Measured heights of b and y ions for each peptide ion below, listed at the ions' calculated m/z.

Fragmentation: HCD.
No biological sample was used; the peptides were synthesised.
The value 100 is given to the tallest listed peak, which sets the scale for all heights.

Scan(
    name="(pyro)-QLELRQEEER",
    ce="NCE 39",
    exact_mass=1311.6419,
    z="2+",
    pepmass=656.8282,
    peakList=[(175.1190, 97, "y1+"), (225.1234, 33, "b2+"), (304.1616, 100, "y2+"), (354.1660, 33, "b3+"), (423.7068, 5, "y6++"), (433.2041, 27, "y3+"), (467.2500, 6, "b4+"), (480.2489, 51, "y7++"), (544.7702, 2, "y8++"), (562.2467, 22, "y4+"), (623.3511, 25, "b5+"), (690.3053, 42, "y5+"), (751.4097, 9, "b6+"), (846.4064, 1, "y6+"), (880.4523, 27, "b7+"), (1009.4949, 33, "b8+"), (1138.5375, 13, "b9+")]
)

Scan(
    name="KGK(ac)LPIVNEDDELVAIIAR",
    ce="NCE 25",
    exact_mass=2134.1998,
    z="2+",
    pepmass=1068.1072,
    peakList=[(175.1190, 4, "y1+"), (356.2292, 7, "b3+"), (359.2401, 6, "y3+"), (469.3133, 72, "b4+"), (543.3613, 4, "y5+"), (679.4501, 13, "b6+"), (778.5186, 16, "b7+"), (833.9542, 21, "y15++"), (884.5564, 6, "y8+"), (890.4962, 6, "y16++"), (999.5833, 6, "y9+"), (1004.0597, 20, "y18++"), (1114.6102, 6, "y10+"), (1136.6310, 7, "b10+"), (1243.6528, 7, "y11+"), (1251.6580, 5, "b11+"), (1357.6958, 32, "y12+"), (1456.7642, 25, "y13+"), (1663.8901, 4, "b15+"), (1666.9010, 100, "y15+")]
)

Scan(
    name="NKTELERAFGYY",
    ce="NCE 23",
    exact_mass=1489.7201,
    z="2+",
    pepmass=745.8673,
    peakList=[(182.0812, 8, "y1+"), (243.1452, 37, "b2+"), (344.1928, 12, "b3+"), (345.1445, 10, "y2+"), (402.1660, 7, "y3+"), (471.7538, 3, "b8++"), (473.2354, 10, "b4+"), (545.2880, 20, "b9++"), (549.2344, 7, "y4+"), (573.7988, 13, "b10++"), (586.3195, 8, "b5+"), (655.3304, 100, "b11++"), (688.8459, 19, "y11++"), (715.3621, 7, "b6+"), (776.3726, 14, "y6+"), (871.4632, 6, "b7+"), (905.4152, 17, "y7+"), (942.5003, 10, "b8+"), (1018.4993, 17, "y8+"), (1089.5687, 17, "b9+"), (1146.5902, 9, "b10+"), (1147.5419, 34, "y9+"), (1248.5895, 86, "y10+"), (1309.6536, 4, "b11+")]
)

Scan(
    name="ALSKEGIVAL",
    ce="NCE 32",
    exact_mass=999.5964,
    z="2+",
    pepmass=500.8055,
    peakList=[(132.1019, 89, "y1+"), (185.1284, 27, "b2+"), (203.1390, 100, "y2+"), (272.1605, 5, "b3+"), (302.2074, 5, "y3+"), (350.2054, 2, "b7++"), (399.7396, 1, "b8++"), (400.2554, 5, "b4+"), (529.2980, 11, "b5+"), (586.3195, 25, "b6+"), (601.3555, 2, "y6+"), (699.4036, 91, "b7+"), (729.4505, 5, "y7+"), (798.4720, 52, "b8+"), (816.4825, 32, "y8+"), (869.5091, 13, "b9+")]
)

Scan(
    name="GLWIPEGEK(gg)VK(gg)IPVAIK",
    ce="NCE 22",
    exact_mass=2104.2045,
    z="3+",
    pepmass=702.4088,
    peakList=[(171.1128, 2, "b2+"), (357.1921, 23, "b3+"), (470.2762, 9, "b4+"), (527.3552, 3, "y5+"), (705.4274, 2, "y11++"), (769.9487, 1, "y12++"), (818.4750, 100, "y13++"), (875.0171, 15, "y14++"), (968.0568, 7, "y15++")]
)